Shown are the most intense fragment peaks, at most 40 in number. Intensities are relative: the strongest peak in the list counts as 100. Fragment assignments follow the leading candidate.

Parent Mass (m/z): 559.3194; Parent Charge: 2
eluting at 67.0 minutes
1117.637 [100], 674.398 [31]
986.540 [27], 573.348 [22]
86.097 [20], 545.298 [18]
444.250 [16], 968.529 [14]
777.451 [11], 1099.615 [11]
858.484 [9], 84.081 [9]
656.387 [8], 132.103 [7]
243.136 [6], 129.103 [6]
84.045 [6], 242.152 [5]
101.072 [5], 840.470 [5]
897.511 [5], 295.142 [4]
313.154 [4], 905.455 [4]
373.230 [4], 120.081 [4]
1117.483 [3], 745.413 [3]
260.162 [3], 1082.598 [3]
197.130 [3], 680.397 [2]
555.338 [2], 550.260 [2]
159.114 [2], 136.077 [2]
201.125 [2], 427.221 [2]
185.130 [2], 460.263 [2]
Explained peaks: 1117.637: p, 674.398: b6, 986.540: b9, 573.348: b5, 86.097: imm(L/I), 545.298: y5, 444.250: y4, 968.529: b9-H2O, 858.484: b8, 84.081: imm(K-NH3), 656.387: b6-H2O, 132.103: y1, 243.136: y2-NH3, 84.045: imm(Q-NH3), 242.152: y2-H2O, 101.072: imm(Q), 840.470: b8-H2O, 295.142: internal PSQ-H2O, 313.154: internal PSQ, 373.230: b3, 745.413: y7, 260.162: y2, 555.338: b5-H2O, 201.125: internal LS, 427.221: y4-NH3, 460.263: b4
Matches:
#1 KMLSITPSQL (secure, 99%)
Modifications: none | Bonds covered: 6 of 9 | Protein: Protein NYNRIN (NYNRIN, Q9P2P1) | Position in protein: 860-869 | Species: Homo sapiens | Precursor neutral mass: 1116.624 Da | Order not shown by the fragments: K1-L3, P7-S8

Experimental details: The sample material stems from Homo sapiens. Experimental condition: run type: fraction series; strain: SK-N-MC expressing HLA-A*02:01; material: cells; health: Ewing sarcoma; treatment: untreated; extract: HLA class I peptides (bb7.2 immunoprecipitation); fraction: 3. The samples were not digested with a protease. Mass spectrometer: Orbitrap Fusion.